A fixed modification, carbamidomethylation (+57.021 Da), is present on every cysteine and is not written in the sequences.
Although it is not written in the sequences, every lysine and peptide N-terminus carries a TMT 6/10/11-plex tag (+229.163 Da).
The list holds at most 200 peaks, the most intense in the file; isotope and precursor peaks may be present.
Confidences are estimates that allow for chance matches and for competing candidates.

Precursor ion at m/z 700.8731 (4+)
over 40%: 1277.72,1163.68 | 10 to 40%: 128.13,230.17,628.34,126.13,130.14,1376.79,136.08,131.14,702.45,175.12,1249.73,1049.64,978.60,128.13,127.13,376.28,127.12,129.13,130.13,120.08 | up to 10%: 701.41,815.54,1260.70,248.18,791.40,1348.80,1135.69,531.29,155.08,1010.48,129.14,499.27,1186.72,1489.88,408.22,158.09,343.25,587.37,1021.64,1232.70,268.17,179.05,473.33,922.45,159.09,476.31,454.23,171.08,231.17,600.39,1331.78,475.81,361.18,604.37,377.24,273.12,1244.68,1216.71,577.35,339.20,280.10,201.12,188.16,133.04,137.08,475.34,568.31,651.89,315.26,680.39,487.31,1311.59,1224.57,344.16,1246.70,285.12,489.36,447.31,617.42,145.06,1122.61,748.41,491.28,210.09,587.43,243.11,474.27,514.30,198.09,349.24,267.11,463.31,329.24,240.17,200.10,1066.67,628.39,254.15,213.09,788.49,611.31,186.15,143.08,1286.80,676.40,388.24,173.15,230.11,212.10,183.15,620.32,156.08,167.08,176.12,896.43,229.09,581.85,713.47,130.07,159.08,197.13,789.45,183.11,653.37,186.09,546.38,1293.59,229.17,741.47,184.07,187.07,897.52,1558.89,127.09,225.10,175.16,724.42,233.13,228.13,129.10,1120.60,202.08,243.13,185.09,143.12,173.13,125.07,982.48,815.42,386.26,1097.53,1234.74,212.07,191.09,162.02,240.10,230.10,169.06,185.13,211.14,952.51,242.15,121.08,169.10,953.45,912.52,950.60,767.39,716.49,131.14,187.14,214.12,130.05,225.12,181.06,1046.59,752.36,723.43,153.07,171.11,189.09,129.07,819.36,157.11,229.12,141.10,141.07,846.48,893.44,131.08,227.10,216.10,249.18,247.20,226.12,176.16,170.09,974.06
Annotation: 1277.72 (b7) | 1163.68 (b6) | 128.13 (tag reporter) | 230.17 (whole tag) | 628.34 (y6) | 126.13 (tag reporter) | 130.14 (tag reporter) | 1376.79 (b8) | 136.08 (imm(Y)) | 131.14 (tag reporter) | 175.12 (y1) | 1249.73 (a7) | 1049.64 (b5) | 978.60 (b4) | 128.13 (tag reporter) | 127.13 (tag reporter) | 127.12 (tag reporter) | 129.13 (tag reporter) | 130.13 (tag reporter) | 815.54 (b3) | 1260.70 (b7-NH3) | 791.40 (y7) | 1348.80 (a8) | 1135.69 (a6) | 531.29 (y5) | 155.08 (internal-PG) | 129.14 (tag reporter) | 1489.88 (b9) | 158.09 (y1-NH3) | 1021.64 (a5) | 268.17 (internal-PGI) | 922.45 (y8) | 454.23 (internal-PGIAD) | 171.08 (internal-ST-H2O) | 231.17 (whole tag+i) | 361.18 (y3) | 273.12 (y2-NH3) | 339.20 (internal-PGIA) | 201.12 (internal-LS) | 137.08 (imm(Y)+i) | 680.39 (b8-NH3²⁺) | 1311.59 (y13) | 1224.57 (y12) | 344.16 (y3-NH3) | 145.06 (internal-SG) | 587.43 (b1) | 474.27 (y4) | 611.31 (y6-NH3) | 176.12 (y1+i) | 229.09 (internal-NN) | 159.08 (internal-AD-CO) | 183.11 (internal-LS-H2O) | 186.09 (internal-AN) | 1293.59 (y13-H2O) | 184.07 (internal-SGG-H2O) | 187.07 (internal-AD) | 1558.89 (b10-H2O) | 127.09 (internal-PG-CO) | 202.08 (internal-SGG) | 143.12 (internal-GI-CO) | 173.13 (internal-LS-CO) | 185.13 (internal-IA) | 242.15 (internal-GIA) | 950.60 (a4) | 131.14 (tag reporter) | 214.12 (internal-NV) | 171.11 (internal-GI) | 189.09 (internal-ST) | 157.11 (y1-H2O) | 229.12 (internal-DL)
Best hit: KDLYANNVLSGGSTMYPGIADR
Est. probability: 99%
Modifications: only the fixed ones; Molecular formula: C117[13C]8H200N30[15N]2O38S; Calculated mass: 2799.4631 Da; Backbone bonds with an ion: 16 of 21

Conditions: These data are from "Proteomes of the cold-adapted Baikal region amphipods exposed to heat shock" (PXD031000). Recorded for this sample: organism: Gammarus lacustris; material: whole body; mixed conditions: heat shock (24.6 °C, 24 h), control 6 °C before and after exposition, pooled reference. Enzyme used for proteolysis: trypsin. The spectra were recorded on Q Exactive. These are deconvoluted peaks, so an ion of higher charge, the precursor included, can appear at its 1+ m/z.